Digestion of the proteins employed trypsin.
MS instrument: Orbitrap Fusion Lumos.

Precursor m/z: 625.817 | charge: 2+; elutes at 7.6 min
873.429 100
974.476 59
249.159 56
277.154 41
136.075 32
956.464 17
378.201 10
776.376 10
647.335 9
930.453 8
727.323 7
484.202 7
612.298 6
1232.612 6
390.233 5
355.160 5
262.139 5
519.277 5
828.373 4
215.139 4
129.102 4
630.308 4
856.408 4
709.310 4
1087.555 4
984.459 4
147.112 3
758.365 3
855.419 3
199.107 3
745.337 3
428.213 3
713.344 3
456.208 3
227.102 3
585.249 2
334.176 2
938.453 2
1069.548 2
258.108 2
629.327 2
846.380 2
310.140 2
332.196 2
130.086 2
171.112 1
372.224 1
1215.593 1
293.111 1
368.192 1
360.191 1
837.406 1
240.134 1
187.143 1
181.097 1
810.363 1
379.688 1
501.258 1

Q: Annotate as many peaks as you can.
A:
| m/z | ion |
|---|---|
| 147.112 | y(1) |
| 974.476 | y(8) |
| 1087.555 | y(9) |
| 277.154 | b(2) |
| 390.233 | b(3) |
| 519.277 | b(4) |
| 129.102 | y(1)-18 |
| 130.086 | y(1)-17 |
| 360.191 | y(3)-17 |
| 956.464 | y(8)-18 |
| 1069.548 | y(9)-18 |
| 372.224 | b(3)-18 |
| 856.408 | b(7)-18 |
| 249.159 | a(2) |
| 136.075 | Imm-Y |

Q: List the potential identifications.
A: YIIEMSHMVK (prob. 95%)

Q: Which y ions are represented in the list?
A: y1, y8 and y9.

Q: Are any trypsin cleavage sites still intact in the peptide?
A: None.